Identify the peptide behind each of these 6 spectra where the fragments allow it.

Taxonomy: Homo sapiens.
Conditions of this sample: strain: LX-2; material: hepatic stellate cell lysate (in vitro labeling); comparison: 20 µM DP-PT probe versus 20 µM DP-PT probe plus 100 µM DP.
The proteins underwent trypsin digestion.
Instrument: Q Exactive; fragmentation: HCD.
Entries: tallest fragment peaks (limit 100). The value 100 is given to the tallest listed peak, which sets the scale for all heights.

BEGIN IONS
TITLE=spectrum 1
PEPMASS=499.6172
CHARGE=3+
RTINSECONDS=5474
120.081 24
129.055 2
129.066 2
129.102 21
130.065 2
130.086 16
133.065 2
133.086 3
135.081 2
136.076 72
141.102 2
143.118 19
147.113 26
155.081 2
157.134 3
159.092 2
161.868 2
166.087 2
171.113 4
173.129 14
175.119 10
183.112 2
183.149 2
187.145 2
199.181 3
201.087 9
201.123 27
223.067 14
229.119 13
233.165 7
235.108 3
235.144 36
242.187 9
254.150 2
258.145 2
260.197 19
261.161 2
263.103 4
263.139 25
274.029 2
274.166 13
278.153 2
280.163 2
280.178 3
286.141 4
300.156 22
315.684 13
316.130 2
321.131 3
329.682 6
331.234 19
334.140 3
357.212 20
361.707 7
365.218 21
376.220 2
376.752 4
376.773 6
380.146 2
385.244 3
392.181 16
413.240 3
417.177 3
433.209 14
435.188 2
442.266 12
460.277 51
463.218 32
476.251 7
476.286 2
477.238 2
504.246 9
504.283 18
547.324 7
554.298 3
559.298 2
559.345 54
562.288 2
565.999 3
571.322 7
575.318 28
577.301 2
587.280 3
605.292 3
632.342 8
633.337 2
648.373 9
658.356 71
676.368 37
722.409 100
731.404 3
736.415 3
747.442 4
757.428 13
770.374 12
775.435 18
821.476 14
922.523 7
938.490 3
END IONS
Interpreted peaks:
m/z 120.081: imm F
m/z 129.102: y1-H2O
m/z 130.086: y1-NH3
m/z 136.076: imm Y
m/z 147.113: y1
m/z 173.129: int TV-CO
m/z 183.112: int TV-H2O
m/z 201.087: int EA
m/z 201.123: int TV
m/z 229.119: int VE
m/z 235.108: int DF-CO
m/z 235.144: int VY-CO
m/z 242.187: b2
m/z 258.145: int K[+14.0157]D
m/z 260.197: y2
m/z 263.103: int DF
m/z 263.139: int VY
m/z 280.178: y5++
m/z 300.156: int VEA
m/z 329.682: b6-H2O++
m/z 331.234: y3
m/z 334.140: int DFA
m/z 357.212: b3
m/z 361.707: y6++
m/z 392.181: int YVE
m/z 413.240: int VEAI
m/z 435.188: int DFAT
m/z 442.266: y4-H2O
m/z 460.277: y4
m/z 463.218: int YVEA
m/z 476.251: int K[+14.0157]DFA
m/z 476.286: a4
m/z 504.283: b4
m/z 547.324: a5
m/z 559.345: y5
m/z 575.318: b5
m/z 648.373: a6
m/z 658.356: b6-H2O
m/z 676.368: b6
m/z 722.409: y6
m/z 747.442: a7
m/z 757.428: b7-H2O
m/z 775.435: b7
m/z 821.476: y7
m/z 922.523: y8
m/z 938.490: b8
Candidate peptides:
1. VK[+14.0157]DFATVYVEAIK | 75%
2. VKD[+14.0157]FATVYVEAIK | 10%
The fragments leave the site open.
Protein: Apolipoprotein A-I (APOA1, P15497)

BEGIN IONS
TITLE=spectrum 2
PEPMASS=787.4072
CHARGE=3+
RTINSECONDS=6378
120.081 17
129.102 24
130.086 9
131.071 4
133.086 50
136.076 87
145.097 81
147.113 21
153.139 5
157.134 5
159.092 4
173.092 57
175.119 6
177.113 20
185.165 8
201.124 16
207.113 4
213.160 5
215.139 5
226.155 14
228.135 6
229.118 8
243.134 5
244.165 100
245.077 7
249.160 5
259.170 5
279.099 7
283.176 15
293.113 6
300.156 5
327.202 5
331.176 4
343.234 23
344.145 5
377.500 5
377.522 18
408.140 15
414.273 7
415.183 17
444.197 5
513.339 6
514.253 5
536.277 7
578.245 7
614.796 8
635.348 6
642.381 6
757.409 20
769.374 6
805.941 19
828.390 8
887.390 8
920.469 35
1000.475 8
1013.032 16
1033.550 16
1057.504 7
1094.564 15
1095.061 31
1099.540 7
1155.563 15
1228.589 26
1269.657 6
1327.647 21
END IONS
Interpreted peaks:
m/z 129.102: y1-H2O
m/z 130.086: y1-NH3
m/z 136.076: imm Y
m/z 145.097: a2
m/z 147.113: y1
m/z 173.092: b2
m/z 185.165: int LV-CO
m/z 201.124: int VE-CO
m/z 213.160: int LV
m/z 226.155: y2-H2O
m/z 229.118: int VE
m/z 244.165: y2
m/z 245.077: int DE
m/z 279.099: int YD
m/z 293.113: int YE
m/z 300.156: int EVA
m/z 343.234: y3
m/z 344.145: int DEV
m/z 408.140: int YDE
m/z 414.273: y4
m/z 415.183: int EEGV
m/z 444.197: b8++
m/z 513.339: y5
m/z 614.796: b11++
m/z 642.381: y6
m/z 757.409: y7
m/z 805.941: y14++
m/z 887.390: b8
m/z 920.469: y8
m/z 1000.475: b9
m/z 1013.032: y18++
m/z 1033.550: y9
m/z 1094.564: y19++
m/z 1095.061: y19++ iso1
m/z 1099.540: b10
m/z 1228.589: b11
m/z 1327.647: b12
Candidate peptides:
1. TAYEEGVHLVEVLYDEVAVPK | 99%
Intensity explained: 75%
Protein: Filamin-C (FLNC, Q14315)
Cleavage: one end was not made by the enzyme

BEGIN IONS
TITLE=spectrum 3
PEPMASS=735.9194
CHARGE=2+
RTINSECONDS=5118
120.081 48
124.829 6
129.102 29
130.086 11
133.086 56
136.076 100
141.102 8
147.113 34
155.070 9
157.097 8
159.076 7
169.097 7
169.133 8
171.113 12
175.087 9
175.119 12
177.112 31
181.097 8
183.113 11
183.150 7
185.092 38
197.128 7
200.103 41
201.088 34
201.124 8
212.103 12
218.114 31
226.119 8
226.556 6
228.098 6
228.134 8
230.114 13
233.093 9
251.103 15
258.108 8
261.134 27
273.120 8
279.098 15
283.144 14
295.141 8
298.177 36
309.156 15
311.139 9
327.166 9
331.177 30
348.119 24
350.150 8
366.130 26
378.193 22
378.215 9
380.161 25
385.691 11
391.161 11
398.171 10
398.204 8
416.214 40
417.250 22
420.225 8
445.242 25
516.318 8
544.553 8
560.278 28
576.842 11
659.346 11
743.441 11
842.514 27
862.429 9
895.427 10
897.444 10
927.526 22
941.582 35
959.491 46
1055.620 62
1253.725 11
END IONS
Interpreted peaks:
m/z 120.081: imm F
m/z 157.097: a2
m/z 185.092: b2
m/z 200.103: y2-H2O
m/z 201.088: y2-NH3
m/z 218.114: y2
m/z 298.177: b3
m/z 309.156: int PTQ-H2O
m/z 327.166: int PTQ
m/z 398.204: y4-H2O
m/z 416.214: y4
m/z 417.250: a4
m/z 445.242: b4
m/z 576.842: b11++
m/z 743.441: b7
m/z 842.514: b8
m/z 927.526: y9
m/z 941.582: b9
m/z 1055.620: b10
m/z 1253.725: b12
Candidate peptides:
1. SPLFVGK[+14.0157]VVNPTQA | 85%
2. anything else | 15%
Intensity explained: 38%
Protein: Alpha-1-antiproteinase (SERPINA1, P34955)

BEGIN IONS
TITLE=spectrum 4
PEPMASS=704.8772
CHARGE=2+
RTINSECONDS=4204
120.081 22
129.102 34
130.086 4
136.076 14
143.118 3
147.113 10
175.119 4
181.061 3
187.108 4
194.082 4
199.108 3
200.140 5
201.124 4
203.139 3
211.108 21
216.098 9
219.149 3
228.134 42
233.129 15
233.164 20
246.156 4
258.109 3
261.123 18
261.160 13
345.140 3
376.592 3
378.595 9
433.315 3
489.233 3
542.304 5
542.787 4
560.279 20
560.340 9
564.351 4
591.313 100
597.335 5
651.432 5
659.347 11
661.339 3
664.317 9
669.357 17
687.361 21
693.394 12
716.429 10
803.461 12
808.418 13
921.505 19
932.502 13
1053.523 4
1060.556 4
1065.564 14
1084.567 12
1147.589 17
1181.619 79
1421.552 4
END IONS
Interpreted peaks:
m/z 120.081: imm F
m/z 129.102: y1-H2O
m/z 130.086: y1-NH3
m/z 136.076: imm Y
m/z 147.113: y1
m/z 200.140: a2
m/z 211.108: b2-NH3
m/z 228.134: b2
m/z 233.129: int PY-CO
m/z 261.123: int PY
m/z 489.233: int PYLD
m/z 542.787: y8++
m/z 564.351: y4
m/z 591.313: y9++
m/z 693.394: y5
m/z 808.418: y6
m/z 921.505: y7
m/z 1084.567: y8
m/z 1181.619: y9
Candidate peptides:
1. VQPYLDEFQK[+14.0157]K | 85%
2. anything else | 15%
Intensity explained: 60%
Protein: Apolipoprotein A-I (APOA1, P15497)

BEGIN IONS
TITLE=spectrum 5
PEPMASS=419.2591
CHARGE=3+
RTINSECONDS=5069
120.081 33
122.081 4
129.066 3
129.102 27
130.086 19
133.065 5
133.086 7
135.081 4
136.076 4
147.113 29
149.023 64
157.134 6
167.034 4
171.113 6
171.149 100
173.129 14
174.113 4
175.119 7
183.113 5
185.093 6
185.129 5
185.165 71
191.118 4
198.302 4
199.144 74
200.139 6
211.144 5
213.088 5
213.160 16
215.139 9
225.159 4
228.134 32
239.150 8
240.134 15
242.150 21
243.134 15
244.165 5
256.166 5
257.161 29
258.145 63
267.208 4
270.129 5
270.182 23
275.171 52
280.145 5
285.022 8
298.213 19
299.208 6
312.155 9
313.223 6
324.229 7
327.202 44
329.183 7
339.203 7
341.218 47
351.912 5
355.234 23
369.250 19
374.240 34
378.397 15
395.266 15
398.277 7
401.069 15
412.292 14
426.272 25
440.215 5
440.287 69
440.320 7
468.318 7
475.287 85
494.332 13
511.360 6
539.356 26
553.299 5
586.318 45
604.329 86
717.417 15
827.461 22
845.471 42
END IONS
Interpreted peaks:
m/z 129.102: y1-H2O
m/z 130.086: y1-NH3
m/z 147.113: y1
m/z 171.113: y3++
m/z 200.139: a2
m/z 228.134: b2
m/z 244.165: y2
m/z 313.223: a3
m/z 341.218: b3
Candidate peptides:
1. NILMSKVKPPK selected as M+1 | 30%
2. anything else | 70%

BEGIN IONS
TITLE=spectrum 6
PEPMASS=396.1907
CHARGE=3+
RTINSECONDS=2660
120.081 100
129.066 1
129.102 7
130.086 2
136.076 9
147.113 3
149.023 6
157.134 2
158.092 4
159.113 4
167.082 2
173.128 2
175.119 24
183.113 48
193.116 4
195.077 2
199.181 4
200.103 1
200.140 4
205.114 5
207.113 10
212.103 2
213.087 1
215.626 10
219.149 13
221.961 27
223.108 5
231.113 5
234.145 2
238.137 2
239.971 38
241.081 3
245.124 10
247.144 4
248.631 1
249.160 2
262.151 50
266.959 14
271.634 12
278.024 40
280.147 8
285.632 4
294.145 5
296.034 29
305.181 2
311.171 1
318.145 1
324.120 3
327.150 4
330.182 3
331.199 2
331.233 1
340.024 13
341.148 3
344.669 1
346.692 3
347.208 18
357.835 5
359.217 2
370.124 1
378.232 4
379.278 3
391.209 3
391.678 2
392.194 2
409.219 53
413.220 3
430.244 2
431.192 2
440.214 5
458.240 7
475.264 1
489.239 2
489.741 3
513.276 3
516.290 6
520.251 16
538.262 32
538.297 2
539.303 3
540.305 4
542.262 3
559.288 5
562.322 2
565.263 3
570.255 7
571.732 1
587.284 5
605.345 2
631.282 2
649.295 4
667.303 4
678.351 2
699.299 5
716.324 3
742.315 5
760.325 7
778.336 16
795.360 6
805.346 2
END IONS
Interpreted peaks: -
Candidate peptides: no reliable match